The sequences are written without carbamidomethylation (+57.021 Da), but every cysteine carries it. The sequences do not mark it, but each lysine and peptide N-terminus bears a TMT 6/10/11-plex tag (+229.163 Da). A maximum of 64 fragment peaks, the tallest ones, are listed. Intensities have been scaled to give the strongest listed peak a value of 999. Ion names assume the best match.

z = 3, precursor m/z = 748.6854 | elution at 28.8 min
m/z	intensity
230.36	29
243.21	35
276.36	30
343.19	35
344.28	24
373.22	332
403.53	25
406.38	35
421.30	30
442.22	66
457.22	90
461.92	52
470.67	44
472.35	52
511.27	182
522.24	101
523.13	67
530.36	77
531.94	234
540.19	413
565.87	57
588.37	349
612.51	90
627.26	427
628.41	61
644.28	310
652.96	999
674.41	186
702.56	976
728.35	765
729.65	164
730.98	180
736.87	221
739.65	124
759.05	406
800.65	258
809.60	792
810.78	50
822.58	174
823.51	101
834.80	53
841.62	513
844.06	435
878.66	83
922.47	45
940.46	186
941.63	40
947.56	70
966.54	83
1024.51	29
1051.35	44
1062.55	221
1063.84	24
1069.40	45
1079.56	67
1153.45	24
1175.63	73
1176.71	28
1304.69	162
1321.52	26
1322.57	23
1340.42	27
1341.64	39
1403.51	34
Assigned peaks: b1 (344.28); y3 (373.22); y7 2+ (421.30); y4-H3PO4 (442.22); b2 (457.22); y8-H2O 2+ (461.92); y8 2+ (470.67); y4-H2O (522.24); b7 2+ (531.94); y4 (540.19); b8 2+ (588.37); y5 (627.26); y5 M+1 (628.41); b9 2+ (652.96); b10 2+ (702.56); y6 (728.35); b11 2+ (759.05); b12-H2O 2+ (800.65); b12 2+ (809.60); b13-H2O 2+ (844.06); y8-H2O (922.47); y8 (940.46); y8 M+1 (941.63); b6 (947.56); b7 (1062.55); y9 (1069.40); b8 (1175.63); b8 M+1 (1176.71); b9 (1304.69)
Call: NINM[+15.9949]DNDLEVLTSS[+79.9663]PTR
Chance of being right: 95%
Molecular formula: C86[13C]4H152N24[15N]O37PS; Error: -0.0 ppm; Intensity explained: 70%; Backbone bonds with an ion: 11 of 16

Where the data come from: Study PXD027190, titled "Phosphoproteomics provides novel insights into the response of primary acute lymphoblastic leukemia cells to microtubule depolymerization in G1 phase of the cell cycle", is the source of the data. This sample is of Homo sapiens origin. The sample: strain: ALL-5 primary acute lymphoblastic leukemia cells; material: cells (G1 phase, elutriated); health: acute lymphoblastic leukemia; medium: Iscove's Modified Dulbecco's Medium with supplements; extract: phosphopeptide enriched (TiO2 and Fe-NTA). The proteins underwent trypsin digestion. Data were collected on Orbitrap Fusion Lumos. MS2 resolution: low (0.5 m/z tolerance).